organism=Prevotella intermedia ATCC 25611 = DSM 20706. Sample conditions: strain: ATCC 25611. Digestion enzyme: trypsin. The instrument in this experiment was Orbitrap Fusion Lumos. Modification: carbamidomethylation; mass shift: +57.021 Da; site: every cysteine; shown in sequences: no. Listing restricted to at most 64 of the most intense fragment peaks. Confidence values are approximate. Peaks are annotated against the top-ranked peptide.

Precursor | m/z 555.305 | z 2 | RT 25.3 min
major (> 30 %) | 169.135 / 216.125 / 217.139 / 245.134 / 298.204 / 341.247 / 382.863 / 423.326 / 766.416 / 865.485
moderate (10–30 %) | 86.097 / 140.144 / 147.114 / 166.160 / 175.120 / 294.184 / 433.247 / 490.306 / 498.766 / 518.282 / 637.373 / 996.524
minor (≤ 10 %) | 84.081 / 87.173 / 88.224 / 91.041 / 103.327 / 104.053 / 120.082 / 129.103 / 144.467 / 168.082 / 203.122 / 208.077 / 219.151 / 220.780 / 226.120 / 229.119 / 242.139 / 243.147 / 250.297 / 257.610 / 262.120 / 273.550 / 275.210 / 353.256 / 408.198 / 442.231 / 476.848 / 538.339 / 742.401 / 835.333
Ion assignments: 865.485: y7, 217.139: a2, 766.416: y6, 245.134: b2, 86.097: Imm-L/I, 637.373: y5, 996.524: y8, 433.247: y7(2+), 147.114: y1, 490.306: y4, 498.766: y8(2+), 129.103: y1-H2O, 104.053: Imm-M, 120.082: Imm-F, 84.081: Imm-K-NH3, 275.210: y2
Peptide: IMVEFTNKK
Est. probability: 99%
Competing matches: nothing close
Mods: none | Formula: C50H84N12O14S | Monoisotopic mass: 1108.5951 Da | Share of listed intensity explained: 38% | Precursor neutral mass: 1108.595 Da | Specificity: one end was not made by the enzyme